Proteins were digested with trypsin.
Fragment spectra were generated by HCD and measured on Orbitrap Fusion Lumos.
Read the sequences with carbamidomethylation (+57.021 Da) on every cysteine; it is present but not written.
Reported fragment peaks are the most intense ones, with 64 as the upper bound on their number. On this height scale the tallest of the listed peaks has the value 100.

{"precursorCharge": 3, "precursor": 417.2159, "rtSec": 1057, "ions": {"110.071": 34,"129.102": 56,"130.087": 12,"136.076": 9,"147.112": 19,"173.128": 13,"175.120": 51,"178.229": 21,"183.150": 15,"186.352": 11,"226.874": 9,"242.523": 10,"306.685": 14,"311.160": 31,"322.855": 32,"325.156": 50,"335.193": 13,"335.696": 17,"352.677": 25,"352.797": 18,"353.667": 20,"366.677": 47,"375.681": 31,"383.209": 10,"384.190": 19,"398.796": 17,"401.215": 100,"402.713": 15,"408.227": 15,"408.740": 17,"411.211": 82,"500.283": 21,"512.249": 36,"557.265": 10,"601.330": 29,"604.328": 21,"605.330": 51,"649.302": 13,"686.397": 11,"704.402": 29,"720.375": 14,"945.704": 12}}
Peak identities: 110.071 (H immonium), 175.120 (y1), 325.156 (b5++), 366.677 (b6-H2O++), 375.681 (b6++), 383.209 (b3), 384.190 (y3-NH3), 401.215 (y3), 411.211 (p-H2O+++), 500.283 (y4), 512.249 (b4), 601.330 (y5), 649.302 (b5), 720.375 (y6-H2O)
Putative IDs:
1. (+26)-AREEHTVPER, probability 0.70